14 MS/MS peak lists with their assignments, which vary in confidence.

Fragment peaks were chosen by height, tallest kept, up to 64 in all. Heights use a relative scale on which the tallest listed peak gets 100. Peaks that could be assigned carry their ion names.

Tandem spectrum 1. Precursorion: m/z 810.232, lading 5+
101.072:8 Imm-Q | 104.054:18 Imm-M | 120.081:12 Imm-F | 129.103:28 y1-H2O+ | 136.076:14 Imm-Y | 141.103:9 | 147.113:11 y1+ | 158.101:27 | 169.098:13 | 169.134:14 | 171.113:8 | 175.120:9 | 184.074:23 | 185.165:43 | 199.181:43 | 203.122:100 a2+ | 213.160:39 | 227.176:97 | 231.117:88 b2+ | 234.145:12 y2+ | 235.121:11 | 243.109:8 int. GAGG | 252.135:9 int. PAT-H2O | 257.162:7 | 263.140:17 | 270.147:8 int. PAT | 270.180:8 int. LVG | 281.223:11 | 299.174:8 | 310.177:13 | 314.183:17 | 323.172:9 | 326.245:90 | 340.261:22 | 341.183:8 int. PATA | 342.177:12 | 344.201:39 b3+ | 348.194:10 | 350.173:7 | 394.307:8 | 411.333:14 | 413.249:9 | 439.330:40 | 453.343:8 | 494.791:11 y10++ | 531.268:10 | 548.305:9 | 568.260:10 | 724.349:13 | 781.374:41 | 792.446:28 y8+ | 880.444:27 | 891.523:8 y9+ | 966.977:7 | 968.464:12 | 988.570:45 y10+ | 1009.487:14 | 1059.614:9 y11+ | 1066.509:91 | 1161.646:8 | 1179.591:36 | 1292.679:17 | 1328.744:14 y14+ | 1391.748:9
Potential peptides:
1. MVLVGAGGVPHEQLVEM[Oxidation]ADKYFSKLPATAPVSSASILSK selected as M+3 - tentative, 55%

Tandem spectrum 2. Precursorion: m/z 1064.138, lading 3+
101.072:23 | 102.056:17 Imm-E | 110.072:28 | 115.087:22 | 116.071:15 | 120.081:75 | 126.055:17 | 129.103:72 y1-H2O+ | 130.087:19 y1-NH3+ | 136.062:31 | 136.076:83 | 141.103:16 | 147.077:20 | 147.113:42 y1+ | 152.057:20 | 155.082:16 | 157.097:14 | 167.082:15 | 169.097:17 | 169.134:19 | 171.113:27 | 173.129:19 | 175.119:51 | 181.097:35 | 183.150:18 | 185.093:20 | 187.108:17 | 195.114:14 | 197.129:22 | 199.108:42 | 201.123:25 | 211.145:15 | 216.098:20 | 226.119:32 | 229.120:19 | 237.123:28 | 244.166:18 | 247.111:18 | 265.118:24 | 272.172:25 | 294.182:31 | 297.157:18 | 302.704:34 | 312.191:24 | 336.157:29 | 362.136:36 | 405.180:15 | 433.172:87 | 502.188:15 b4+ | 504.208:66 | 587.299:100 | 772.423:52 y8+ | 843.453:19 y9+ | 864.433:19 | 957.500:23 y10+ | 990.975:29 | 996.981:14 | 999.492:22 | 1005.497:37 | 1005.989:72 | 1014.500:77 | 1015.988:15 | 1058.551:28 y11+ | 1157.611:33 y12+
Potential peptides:
1. RDDDSDS[Phospho]M[Oxidation]TSSSVELPTIVTNAPEAASGLK selected as M+1 - speculative, 10%
2. RDDDS[Phospho]DSM[Oxidation]TSSSVELPTIVTNAPEAASGLK selected as M+1 - speculative, 10%
3. RDDDSDSM[Oxidation]TSSS[Phospho]VELPTIVTNAPEAASGLK selected as M+1 - speculative, 10%
4. RDDDSDSM[Oxidation]TSS[Phospho]SVELPTIVTNAPEAASGLK selected as M+1 - speculative, 10%

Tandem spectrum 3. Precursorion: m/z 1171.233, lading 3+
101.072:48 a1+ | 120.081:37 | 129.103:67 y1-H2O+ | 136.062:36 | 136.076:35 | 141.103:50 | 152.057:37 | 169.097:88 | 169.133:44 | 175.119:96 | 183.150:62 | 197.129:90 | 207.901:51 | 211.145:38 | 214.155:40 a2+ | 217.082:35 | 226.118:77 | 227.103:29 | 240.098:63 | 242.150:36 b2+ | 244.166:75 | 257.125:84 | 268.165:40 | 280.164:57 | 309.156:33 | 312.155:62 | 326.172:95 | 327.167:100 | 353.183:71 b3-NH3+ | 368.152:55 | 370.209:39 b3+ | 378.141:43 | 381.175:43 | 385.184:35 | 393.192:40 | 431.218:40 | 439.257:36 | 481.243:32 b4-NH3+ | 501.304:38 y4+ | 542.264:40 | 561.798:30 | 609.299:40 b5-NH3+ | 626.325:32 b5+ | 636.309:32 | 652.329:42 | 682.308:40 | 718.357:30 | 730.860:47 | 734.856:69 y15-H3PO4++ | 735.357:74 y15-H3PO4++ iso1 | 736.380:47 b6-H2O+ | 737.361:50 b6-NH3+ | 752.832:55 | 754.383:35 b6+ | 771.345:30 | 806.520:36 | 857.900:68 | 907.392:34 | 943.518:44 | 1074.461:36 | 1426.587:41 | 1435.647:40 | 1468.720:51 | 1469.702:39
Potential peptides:
1. QIQQQQPQTPQTPLDLVPANGAQSDSAS[Phospho]PEKK selected as M+2 - tentative, 45%
2. QIQQQQPQTPQTPLDLVPANGAQSDS[Phospho]ASPEKK selected as M+2 - speculative, 5%

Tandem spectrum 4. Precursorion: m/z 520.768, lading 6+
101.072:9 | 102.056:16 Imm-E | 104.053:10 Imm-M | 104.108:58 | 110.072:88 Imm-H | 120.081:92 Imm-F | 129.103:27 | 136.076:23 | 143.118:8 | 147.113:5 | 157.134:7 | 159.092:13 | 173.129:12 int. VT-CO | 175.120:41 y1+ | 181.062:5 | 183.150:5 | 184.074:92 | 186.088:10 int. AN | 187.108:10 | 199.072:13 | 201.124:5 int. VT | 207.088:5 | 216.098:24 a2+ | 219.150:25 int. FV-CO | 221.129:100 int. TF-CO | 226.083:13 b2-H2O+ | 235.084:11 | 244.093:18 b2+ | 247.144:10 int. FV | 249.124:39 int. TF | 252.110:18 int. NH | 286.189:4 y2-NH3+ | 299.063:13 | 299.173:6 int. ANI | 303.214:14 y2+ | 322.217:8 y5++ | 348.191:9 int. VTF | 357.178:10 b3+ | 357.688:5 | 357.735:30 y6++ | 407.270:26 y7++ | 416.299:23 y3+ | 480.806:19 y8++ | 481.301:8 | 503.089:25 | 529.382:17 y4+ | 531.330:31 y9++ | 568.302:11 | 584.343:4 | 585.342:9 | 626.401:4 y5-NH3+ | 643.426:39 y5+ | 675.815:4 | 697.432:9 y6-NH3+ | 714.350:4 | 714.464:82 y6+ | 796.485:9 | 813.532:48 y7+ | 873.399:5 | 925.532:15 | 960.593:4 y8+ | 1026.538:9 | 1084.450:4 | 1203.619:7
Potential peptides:
1. NELNHFDVDMHKFDDVVTFVANIIKR selected as M+3 - good, 85%
2. NELN[Deamidated]HFDVDMHKFDDVVTFVANIIKR selected as M+2 - speculative, 5%
Explained intensity: 68%; Cleavages seen: 11 of 25; Protein match: DUF1688-domain-containing protein (NCU01240, V5IMX0); Residues whose order the peaks leave open: N1-E2, N4-V17

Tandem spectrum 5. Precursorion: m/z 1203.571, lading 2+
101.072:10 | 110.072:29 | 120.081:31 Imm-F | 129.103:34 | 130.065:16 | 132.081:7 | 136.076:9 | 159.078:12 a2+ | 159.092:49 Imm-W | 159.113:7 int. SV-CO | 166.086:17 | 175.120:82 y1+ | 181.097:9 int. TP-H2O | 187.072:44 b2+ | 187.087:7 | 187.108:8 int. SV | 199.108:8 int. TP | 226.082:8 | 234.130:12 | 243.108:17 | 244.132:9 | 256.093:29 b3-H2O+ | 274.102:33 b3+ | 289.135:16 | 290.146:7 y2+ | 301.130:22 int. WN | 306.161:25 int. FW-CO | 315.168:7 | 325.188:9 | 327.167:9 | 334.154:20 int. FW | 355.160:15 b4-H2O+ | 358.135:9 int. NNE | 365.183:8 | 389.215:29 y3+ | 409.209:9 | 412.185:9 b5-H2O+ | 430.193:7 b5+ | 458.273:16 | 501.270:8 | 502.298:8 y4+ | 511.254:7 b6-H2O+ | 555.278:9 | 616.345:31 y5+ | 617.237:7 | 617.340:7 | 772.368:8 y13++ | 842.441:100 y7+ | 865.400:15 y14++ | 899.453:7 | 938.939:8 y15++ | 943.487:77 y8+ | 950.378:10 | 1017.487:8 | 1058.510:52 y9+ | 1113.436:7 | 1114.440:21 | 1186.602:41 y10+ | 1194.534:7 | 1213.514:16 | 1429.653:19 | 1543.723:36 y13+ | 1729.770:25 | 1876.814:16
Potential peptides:
1. GESVGVFWNNEKDTPENIVDR selected as M+1 - firm, 99%
Explained intensity: 67%; Cleavages seen: 15 of 20; Protein match: Eukaryotic translation initiation factor 3 subunit B (prt-1, Q7S464); Residues whose order the peaks leave open: G1-E2, V4-G5, N9-E11, P15-E16

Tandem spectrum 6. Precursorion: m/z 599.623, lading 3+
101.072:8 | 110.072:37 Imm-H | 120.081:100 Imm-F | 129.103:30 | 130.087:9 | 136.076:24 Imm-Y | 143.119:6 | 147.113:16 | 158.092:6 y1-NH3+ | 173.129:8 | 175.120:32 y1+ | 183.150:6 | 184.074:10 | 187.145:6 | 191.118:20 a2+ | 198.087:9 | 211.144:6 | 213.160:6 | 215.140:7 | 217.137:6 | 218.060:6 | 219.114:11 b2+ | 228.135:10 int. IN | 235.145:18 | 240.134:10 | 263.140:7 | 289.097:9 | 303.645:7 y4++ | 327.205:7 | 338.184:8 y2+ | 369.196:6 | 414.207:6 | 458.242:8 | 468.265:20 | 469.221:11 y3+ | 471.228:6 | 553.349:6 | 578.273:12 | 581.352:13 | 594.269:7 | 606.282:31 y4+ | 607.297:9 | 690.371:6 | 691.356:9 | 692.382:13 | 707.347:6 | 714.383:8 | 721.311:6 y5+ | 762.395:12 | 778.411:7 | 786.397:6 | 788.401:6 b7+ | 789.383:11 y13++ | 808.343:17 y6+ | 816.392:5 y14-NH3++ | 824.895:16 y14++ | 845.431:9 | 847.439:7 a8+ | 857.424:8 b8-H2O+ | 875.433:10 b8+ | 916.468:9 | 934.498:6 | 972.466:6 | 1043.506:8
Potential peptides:
1. FAINRGESISDHMYR selected as M+1 - firm, 99%
Explained intensity: 50%; Cleavages seen: 10 of 14; Protein match: 5'-deoxynucleotidase (NCU04470, Q7RYD7); Residues whose order the peaks leave open: I3-E7

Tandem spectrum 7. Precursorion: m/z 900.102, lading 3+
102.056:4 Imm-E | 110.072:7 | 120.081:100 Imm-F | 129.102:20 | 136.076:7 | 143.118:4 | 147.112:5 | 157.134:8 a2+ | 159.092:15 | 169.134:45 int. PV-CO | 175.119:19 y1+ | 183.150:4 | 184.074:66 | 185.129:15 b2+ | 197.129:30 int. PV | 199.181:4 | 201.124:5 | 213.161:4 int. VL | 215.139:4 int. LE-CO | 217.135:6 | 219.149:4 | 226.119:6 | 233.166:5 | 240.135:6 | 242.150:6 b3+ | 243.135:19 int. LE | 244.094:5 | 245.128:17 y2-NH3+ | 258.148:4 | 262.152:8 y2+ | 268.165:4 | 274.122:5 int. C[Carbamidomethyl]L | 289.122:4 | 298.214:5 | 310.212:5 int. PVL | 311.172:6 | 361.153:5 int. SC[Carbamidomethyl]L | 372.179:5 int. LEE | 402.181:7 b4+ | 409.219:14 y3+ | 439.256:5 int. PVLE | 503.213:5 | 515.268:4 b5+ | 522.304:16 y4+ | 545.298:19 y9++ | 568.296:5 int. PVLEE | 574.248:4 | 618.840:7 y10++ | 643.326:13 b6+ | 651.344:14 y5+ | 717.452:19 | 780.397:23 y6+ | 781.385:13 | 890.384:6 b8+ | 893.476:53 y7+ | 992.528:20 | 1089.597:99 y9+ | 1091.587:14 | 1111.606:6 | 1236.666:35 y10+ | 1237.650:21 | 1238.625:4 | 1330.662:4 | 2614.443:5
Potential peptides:
1. LAGC[Carbamidomethyl]LQSC[Carbamidomethyl]LEGDGVFPVLEELFSR selected as M+2 - firm, 99%
Explained intensity: 67%; Cleavages seen: 15 of 23; Protein match: Cap binding protein (NCU04187, Q1K7E2); Residues whose order the peaks leave open: L1-A2, S7-C8, L9-V14, P16-V17

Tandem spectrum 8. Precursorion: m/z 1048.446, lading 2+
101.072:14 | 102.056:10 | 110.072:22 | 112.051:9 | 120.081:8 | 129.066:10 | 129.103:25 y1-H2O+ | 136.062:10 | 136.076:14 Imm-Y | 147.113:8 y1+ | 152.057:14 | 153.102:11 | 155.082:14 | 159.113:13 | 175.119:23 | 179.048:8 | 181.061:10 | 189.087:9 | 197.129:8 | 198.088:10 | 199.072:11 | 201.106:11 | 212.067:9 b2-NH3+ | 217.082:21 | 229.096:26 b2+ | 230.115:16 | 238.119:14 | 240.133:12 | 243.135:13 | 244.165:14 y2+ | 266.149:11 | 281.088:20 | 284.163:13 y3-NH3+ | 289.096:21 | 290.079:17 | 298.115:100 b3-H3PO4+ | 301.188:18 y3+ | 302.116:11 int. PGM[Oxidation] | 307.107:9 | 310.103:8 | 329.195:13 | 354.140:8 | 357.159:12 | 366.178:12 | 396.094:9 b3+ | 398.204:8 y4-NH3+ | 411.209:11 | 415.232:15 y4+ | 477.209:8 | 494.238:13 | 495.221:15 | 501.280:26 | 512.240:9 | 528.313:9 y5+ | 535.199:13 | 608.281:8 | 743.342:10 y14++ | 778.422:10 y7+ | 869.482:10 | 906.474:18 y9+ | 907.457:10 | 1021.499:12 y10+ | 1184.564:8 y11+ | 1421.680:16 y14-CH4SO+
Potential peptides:
1. NNS[Phospho]ITPGM[Oxidation]YDGASYLNGPK selected as M+1 - fair, 80%
2. NNSIT[Phospho]PGM[Oxidation]YDGASYLNGPK selected as M+1 - speculative, 15%
Protein match: Uncharacterized protein (NCU07238, Q7RWA8)

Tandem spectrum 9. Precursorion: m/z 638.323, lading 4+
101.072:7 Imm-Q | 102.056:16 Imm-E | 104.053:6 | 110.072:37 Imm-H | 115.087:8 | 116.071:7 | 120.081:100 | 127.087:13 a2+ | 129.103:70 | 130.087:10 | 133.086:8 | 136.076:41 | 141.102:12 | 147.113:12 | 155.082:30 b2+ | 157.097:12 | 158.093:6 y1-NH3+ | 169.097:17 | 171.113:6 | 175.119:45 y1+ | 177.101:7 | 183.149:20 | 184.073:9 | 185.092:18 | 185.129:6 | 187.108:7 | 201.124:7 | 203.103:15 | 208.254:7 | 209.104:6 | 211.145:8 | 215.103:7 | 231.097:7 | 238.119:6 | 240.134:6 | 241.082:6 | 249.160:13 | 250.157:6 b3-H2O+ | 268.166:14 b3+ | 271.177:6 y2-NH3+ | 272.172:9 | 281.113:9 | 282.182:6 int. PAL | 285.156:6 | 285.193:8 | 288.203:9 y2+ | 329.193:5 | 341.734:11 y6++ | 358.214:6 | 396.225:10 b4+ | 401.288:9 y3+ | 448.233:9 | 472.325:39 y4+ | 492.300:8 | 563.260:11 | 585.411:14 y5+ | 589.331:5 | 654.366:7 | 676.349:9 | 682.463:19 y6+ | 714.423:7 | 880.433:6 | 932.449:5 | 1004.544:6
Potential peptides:
1. GPLQPALLDAHS[Phospho]DVEEDPLALLR selected as M+1 - good, 90%
Explained intensity: 34%; Cleavages seen: 9 of 22; Protein match: ATP-dependent RNA helicase dbp-4 (dbp-4, Q7RZ35); Residues whose order the peaks leave open: G1-P2, P5-D17

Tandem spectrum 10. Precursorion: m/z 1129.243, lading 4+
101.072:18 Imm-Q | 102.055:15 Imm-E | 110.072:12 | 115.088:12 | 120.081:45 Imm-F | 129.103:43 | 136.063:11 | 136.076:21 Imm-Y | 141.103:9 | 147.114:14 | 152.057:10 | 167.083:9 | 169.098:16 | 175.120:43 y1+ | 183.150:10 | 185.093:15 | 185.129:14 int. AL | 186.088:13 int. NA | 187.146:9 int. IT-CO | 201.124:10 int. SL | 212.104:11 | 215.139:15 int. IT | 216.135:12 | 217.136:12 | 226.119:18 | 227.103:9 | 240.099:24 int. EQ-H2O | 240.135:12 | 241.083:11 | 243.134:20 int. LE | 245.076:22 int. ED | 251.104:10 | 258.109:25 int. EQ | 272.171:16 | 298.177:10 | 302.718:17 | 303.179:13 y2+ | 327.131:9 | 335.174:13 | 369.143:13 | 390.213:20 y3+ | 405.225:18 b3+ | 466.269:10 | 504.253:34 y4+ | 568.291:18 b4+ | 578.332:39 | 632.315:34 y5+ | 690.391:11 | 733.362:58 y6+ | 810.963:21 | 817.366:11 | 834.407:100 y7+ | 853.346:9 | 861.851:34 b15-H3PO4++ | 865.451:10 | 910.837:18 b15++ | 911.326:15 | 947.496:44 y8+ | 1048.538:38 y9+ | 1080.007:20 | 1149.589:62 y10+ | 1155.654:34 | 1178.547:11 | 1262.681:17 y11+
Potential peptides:
1. TFRYPS[Phospho]EDEADDENALEVMDEQEQESLITTLTTQNSQR selected as M+1 - good, 85%
Explained intensity: 61%; Cleavages seen: 14 of 37; Protein match: Uncharacterized protein (NCU16552, V5IN61); Residues whose order the peaks leave open: T1-R3, P5-A15, L16-L27

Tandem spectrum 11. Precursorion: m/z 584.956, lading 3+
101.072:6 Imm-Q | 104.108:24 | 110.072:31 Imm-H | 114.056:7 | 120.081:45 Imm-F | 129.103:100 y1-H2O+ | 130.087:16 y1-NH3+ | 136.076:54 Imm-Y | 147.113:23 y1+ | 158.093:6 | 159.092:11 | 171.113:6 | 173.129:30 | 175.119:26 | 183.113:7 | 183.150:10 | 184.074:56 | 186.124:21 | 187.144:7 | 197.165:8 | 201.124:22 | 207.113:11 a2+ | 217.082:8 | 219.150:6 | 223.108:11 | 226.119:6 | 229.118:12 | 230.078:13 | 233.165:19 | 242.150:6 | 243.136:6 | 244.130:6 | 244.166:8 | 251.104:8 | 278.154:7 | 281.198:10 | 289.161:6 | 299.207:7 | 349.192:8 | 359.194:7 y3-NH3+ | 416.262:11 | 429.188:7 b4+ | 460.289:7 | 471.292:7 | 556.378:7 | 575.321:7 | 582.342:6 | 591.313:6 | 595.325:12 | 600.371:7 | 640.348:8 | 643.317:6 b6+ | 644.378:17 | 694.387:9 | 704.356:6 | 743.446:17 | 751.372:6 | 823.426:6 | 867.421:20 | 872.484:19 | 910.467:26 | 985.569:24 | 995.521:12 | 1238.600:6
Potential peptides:
1. SFGHITIDYDQVQTK selected as M+1 - tentative, 50%

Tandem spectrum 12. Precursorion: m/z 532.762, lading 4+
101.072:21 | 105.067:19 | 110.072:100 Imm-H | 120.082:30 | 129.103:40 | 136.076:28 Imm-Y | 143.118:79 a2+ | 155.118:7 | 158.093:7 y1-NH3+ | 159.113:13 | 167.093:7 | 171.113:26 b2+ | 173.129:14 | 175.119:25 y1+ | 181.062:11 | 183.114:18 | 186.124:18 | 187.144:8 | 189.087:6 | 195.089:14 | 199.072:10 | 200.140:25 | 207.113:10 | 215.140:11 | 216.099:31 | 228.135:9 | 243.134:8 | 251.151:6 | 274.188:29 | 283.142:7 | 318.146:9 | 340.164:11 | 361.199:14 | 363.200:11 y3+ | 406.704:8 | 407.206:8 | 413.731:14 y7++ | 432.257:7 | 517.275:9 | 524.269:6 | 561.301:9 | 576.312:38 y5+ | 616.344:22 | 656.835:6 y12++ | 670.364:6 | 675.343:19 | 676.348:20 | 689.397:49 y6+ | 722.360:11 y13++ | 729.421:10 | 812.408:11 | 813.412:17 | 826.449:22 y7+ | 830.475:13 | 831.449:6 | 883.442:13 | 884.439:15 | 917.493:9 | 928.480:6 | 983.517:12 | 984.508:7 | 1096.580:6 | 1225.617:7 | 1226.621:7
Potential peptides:
1. AVVGYGHMGDSNLHLNVSTR selected as M+1 - good, 85%
Explained intensity: 39%; Cleavages seen: 8 of 19; Protein match: D-lactate dehydrogenase (cytochrome) (NCU06441, Q7RYX6); Residues whose order the peaks leave open: A1-V2, V3-H7, G9-L13, N16-V17, S18-T19

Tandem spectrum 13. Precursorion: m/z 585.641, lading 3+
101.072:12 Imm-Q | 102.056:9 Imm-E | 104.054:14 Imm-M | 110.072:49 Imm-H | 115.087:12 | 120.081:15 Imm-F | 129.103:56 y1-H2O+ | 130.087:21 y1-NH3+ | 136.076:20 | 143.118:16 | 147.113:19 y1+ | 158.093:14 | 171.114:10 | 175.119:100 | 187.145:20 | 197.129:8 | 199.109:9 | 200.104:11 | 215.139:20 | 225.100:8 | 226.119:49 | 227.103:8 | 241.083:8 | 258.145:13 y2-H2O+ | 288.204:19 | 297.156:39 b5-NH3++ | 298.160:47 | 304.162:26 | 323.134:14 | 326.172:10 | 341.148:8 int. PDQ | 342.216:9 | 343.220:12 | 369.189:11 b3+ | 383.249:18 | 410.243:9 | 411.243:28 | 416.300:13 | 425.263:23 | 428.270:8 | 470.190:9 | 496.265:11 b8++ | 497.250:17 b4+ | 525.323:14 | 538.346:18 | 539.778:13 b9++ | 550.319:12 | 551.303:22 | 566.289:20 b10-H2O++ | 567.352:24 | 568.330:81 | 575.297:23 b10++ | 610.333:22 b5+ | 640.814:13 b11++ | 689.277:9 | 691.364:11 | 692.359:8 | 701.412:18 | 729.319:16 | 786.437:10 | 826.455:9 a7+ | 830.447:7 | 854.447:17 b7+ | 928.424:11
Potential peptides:
1. RPDQIPFHSAMVVEK selected as M+1 - firm, 99%
Explained intensity: 33%; Cleavages seen: 9 of 14; Protein match: Mannan polymerase II complex ANP1 subunit (NCU08939, Q1K6S3); Residues whose order the peaks leave open: R1-D3, P6-F7, V12-E14

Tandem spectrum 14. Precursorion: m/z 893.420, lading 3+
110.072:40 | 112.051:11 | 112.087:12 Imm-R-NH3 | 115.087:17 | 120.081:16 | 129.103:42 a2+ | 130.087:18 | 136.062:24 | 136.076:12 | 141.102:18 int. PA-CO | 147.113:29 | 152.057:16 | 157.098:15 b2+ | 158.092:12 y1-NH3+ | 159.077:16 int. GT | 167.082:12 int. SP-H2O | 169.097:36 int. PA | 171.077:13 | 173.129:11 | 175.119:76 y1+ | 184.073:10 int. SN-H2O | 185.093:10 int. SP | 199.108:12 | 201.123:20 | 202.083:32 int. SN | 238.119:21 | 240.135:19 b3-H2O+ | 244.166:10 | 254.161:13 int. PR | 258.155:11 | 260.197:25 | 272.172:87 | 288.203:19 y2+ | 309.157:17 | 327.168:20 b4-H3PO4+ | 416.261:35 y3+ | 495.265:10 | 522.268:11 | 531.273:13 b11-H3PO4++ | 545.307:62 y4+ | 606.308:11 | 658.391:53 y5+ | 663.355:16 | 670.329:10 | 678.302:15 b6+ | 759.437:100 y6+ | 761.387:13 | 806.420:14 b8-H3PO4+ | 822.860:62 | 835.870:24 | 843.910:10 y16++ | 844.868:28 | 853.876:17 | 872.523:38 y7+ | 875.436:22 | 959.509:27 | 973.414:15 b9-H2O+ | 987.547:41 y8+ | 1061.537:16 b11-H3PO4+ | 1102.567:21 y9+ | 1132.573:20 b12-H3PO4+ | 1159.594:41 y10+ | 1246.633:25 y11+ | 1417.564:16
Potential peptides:
1. VGTS[Phospho]PRPESPAASNSGDDLTIEQLR selected as M+1 - fair, 75%
2. VGT[Phospho]SPRPESPAASNSGDDLTIEQLR selected as M+1 - speculative, 20%
Protein match: Actin cytoskeleton-regulatory complex protein pan-1 (pan-1, Q7SAT8)

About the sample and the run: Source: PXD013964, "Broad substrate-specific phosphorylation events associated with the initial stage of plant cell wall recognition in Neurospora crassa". Sampled organism(s): Neurospora crassa. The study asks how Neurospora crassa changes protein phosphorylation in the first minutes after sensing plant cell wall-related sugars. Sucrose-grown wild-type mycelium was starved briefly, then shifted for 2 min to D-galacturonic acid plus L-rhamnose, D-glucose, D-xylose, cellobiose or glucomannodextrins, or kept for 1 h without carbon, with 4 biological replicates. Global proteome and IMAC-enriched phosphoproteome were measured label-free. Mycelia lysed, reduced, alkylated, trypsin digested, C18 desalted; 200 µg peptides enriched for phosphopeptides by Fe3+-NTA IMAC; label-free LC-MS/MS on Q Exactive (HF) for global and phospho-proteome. Peptides were generated by digestion with trypsin.